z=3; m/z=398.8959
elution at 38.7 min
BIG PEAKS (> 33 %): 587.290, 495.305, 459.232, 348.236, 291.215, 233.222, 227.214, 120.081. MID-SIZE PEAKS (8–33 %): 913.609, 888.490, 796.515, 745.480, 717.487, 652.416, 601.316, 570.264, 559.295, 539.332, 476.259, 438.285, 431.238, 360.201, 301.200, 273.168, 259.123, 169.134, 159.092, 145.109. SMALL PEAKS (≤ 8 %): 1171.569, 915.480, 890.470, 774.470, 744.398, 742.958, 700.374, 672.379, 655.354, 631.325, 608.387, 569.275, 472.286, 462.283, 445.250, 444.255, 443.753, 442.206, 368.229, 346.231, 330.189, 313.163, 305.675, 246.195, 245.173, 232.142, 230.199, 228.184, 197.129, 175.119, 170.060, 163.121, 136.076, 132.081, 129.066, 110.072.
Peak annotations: 291.215 y1 +K[iTRAQ4plex]; 348.236 y2 +G; 495.305 y3 +F; 608.387 y4 +I; 273.168 b1 +[iTRAQ4plex]-Q; 330.189 b2 +G; 459.232 b3 +E; 587.290 b4 +Q; 700.374 b5 +I; 313.163 b2-NH3; 442.206 b3-NH3; 569.275 b4-H2O; 570.264 b4-NH3; 245.173 a1; 431.238 a3; 559.295 a4; 672.379 a5; 120.081 immonium F; 145.109 cleaved tag
Possible peptides: {"[iTRAQ4plex]-QGEQIFGK[iTRAQ4plex]": "99%"}
Formula: C48[13C]6H87N13[15N]2O15
Error: +0.9 ppm
Matched intensity: 52%
Bond coverage: 7 of 7
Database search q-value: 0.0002

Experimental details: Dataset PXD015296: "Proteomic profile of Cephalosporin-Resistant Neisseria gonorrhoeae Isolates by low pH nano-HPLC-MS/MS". The sample comes from Neisseria gonorrhoeae. Recorded for this sample: material: cells; medium: GC agar; time: 20 h growth; extract: whole-cell lysate, tryptic peptides; itraq channels: reference strain ATCC 49226 (114) and three cephalosporin-resistant clinical isolates (115, 116, 117). Digestion of the proteins employed trypsin. Source instrument: Q Exactive.